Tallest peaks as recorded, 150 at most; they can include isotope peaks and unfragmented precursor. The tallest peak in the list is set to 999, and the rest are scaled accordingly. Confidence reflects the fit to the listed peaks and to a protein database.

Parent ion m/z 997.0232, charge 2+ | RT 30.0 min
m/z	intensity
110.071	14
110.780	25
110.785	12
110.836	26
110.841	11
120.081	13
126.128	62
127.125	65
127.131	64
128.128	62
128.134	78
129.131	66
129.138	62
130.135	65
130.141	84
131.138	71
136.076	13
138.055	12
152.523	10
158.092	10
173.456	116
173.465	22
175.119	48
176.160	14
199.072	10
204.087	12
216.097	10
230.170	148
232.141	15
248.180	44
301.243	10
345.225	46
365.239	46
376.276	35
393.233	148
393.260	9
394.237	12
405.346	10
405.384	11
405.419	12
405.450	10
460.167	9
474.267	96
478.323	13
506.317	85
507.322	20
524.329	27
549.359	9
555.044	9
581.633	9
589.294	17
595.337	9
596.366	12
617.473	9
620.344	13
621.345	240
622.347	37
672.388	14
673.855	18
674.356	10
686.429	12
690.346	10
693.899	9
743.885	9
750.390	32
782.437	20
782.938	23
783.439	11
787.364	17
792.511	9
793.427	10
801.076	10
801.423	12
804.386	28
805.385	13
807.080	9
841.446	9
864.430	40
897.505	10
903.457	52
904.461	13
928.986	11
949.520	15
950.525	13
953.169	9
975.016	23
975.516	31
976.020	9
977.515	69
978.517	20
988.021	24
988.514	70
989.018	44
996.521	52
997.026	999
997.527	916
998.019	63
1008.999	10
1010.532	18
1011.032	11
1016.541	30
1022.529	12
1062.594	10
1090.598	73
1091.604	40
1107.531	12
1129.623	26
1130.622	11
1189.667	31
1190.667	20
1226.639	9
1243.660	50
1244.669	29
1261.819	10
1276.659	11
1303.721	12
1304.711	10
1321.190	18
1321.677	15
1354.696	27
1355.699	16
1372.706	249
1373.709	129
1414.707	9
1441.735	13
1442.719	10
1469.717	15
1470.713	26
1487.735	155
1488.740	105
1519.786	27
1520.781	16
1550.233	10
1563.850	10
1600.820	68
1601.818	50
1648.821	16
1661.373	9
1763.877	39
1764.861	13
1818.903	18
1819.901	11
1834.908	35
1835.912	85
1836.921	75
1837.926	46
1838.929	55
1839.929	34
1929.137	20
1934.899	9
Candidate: [+229.1629]-YIN[+0.9840]ENLIVNTDELGR (0.99)
Modifications: a TMT 6/10/11-plex tag on the N-terminus and deamidation on N3; Theoretical neutral mass: 1992.0367 Da; Error: -2.4 ppm; Explained intensity: 77%; Bond coverage: 14 of 14; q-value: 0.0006; Source protein: T-complex protein 1 subunit alpha (TCP1, P17987); Position in protein: 131-145; Taxon: Homo sapiens; Neutral mass: 1992.032 Da; Order taken from the database: none
Labelled peaks: {"997.03": "parent++", "997.53": "parent++ isotope", "1372.71": "y12", "621.35": "b3", "1487.74": "y13", "393.23": "b1", "230.17": "cleaved tag", "1373.71": "y12 isotope", "1488.74": "y13 isotope", "474.27": "y4", "506.32": "b2", "130.14": "reporter", "128.13": "reporter", "1090.60": "b7", "131.14": "reporter", "988.51": "parent-NH3++", "977.52": "b6", "1600.82": "y14", "129.13": "reporter", "130.14": "reporter", "127.13": "reporter", "127.13": "reporter", "129.14": "reporter", "126.13": "reporter", "128.13": "reporter", "903.46": "y8", "1601.82": "y14 isotope", "1243.66": "y11", "175.12": "y1", "365.24": "a1", "345.23": "y3", "989.02": "parent-NH3++ isotope", "1091.60": "b7 isotope", "864.43": "b5", "622.35": "b3 isotope", "750.39": "b4", "1189.67": "b8", "1016.54": "y9", "1244.67": "y11 isotope", "804.39": "y7", "1354.70": "y12-H2O", "1519.79": "b11", "1129.62": "y10", "1470.71": "y13-NH3", "988.02": "parent-H2O++", "507.32": "b2 isotope", "978.52": "b6 isotope", "1190.67": "b8 isotope", "589.29": "y5", "787.36": "y7-NH3", "1355.70": "y12-H2O isotope", "1648.82": "b12", "1520.78": "b11 isotope", "1469.72": "y13-H2O", "949.52": "a6", "232.14": "y2", "805.39": "y7 isotope", "478.32": "a2", "136.08": "imm(Y)", "904.46": "y8 isotope", "950.53": "a6 isotope", "1303.72": "b9", "394.24": "b1 isotope", "1130.62": "y10 isotope", "216.10": "int(NT)", "158.09": "y1-NH3", "690.35": "y6", "460.17": "int(NTDE)", "1226.64": "y11-NH3"}

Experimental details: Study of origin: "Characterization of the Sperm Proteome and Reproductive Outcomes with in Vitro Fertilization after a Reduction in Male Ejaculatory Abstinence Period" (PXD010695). organism=Homo sapiens. The sample: material: sperm from semen; clinical group: normal. The proteins had been digested by trypsin. Acquisition: HCD on Orbitrap Fusion.